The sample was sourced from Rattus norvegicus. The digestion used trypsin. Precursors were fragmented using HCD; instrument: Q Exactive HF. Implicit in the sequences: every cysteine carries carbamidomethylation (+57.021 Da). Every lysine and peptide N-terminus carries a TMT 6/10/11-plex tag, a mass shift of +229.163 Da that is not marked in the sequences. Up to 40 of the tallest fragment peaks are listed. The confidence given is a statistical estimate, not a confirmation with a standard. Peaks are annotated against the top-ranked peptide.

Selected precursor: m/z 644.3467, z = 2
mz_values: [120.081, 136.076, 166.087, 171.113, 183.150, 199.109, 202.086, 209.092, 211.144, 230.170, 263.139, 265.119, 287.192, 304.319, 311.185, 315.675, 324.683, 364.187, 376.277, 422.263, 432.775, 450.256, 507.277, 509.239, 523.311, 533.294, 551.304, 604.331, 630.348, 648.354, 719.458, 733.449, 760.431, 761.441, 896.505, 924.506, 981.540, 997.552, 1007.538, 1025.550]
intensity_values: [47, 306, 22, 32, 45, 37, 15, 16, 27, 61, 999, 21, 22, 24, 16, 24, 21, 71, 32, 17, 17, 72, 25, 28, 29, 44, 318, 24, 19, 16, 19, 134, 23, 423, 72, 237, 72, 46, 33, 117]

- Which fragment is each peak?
  166.087 y1 +F, 263.139 y2 +P, 364.187 y3 +T, 287.192 b1 +G, 450.256 b2 +Y, 551.304 b3 +T, 648.354 b4 +P, 761.441 b5 +I, 924.506 b6 +Y, 1025.550 b7 +T, 509.239 y4-H2O, 533.294 b3-H2O, 630.348 b4-H2O, 1007.538 b7-H2O, 422.263 a2, 523.311 a3, 733.449 a5, 896.505 a6, 997.552 a7, 171.113 int. TP-CO, 183.150 int. PI-CO, 199.109 int. TP, 211.144 int. PI, 265.119 int. YT, 120.081 immonium F, 136.076 immonium Y, 230.170 tag ion

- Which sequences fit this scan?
  - GYTPIYTPF: 0.99